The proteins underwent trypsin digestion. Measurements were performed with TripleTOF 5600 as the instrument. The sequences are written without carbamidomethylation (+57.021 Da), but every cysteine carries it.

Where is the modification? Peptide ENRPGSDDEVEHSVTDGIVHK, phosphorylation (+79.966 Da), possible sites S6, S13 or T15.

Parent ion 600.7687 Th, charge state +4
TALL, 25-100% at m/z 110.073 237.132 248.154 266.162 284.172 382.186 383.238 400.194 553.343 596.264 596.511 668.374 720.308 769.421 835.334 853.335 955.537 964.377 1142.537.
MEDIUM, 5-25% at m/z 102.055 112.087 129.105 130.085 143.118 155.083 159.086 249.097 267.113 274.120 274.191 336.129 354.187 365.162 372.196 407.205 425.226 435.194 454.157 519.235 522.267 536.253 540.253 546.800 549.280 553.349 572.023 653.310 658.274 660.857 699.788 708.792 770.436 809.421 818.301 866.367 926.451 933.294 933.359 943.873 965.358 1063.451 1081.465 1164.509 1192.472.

Checked against y10^2 at 546.800, y12^2 at 660.857 and y9 at 955.537: S6 fits, no fit for S13. The site that agrees with y10^2 at 546.800, y7 at 769.421 and y9 at 955.537 is S6 and not T15. The answer is S6, corresponding to ENRPGS(ph)DDEVEHSVTDGIVHK.

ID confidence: very high
Fragment assignments: a1 (102.055) | imm. H (110.073) | imm. R-NH3 (112.087) | y1-NH3 (130.085) | internal PG (155.083) | y2-H2O (266.162) | y2 (284.172) | a3 (372.196) | b3-H2O (382.186) | y3 (383.238) | b3 (400.194) | internal NRPG (425.226) | y14^3 (522.267) | b5-H2O (536.253) | y10^2 (546.800) | y5 (553.343) | precursor-H2O^4 (596.264) | precursor-NH3^4 (596.511) | y12^2 (660.857) | y6 (668.374) | y7 (769.421) | b8-H3PO4 (853.335) | b8-H2O (933.294) | b17-H2O^2 (943.873) | y9 (955.537) | b10-H3PO4 (1081.465)